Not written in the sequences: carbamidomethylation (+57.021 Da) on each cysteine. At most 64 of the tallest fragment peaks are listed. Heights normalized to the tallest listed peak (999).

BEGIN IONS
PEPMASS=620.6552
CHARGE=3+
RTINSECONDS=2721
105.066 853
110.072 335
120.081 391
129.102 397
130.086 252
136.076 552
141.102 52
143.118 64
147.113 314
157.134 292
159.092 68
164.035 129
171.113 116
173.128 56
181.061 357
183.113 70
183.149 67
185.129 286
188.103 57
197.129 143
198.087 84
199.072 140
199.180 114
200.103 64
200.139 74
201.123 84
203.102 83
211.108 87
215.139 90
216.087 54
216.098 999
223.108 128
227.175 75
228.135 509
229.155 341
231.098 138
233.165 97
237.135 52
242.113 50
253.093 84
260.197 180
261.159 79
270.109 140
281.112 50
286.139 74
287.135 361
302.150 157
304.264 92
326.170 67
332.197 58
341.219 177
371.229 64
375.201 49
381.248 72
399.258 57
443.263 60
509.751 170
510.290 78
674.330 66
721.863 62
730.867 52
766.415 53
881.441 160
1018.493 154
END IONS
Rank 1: SQALLTEVHDAANSYLK
Estimated confidence: 99%
PTMs: none
Calculated monoisotopic mass: 1858.9425 Da
Explained intensity: 43%
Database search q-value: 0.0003
Precursor neutral mass: 1858.944 Da
Order not shown by the fragments: S1-Q2, T6-V8, A11-N13, S14-Y15
Peaks accounted for:
ion	m/z
y1	147.11
y2	260.20
y4	510.29
y7	766.42
y8	881.44
y9	1018.49
y9²⁺	509.75
y12²⁺	674.33
y13²⁺	730.87
b2	216.10
b3	287.14
y1-H2O	129.10
y1-NH3	130.09
y13-H2O²⁺	721.86
b2-H2O	198.09
b2-NH3	199.07
b3-NH3	270.11
a2	188.10
int(ALLT)	399.26
H immonium	110.07
Y immonium	136.08

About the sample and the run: The sample derives from Macrostomum lignano. Conditions of this sample: strain: DV1. The peptides result from digestion with trypsin. Setup: Q Exactive, HCD.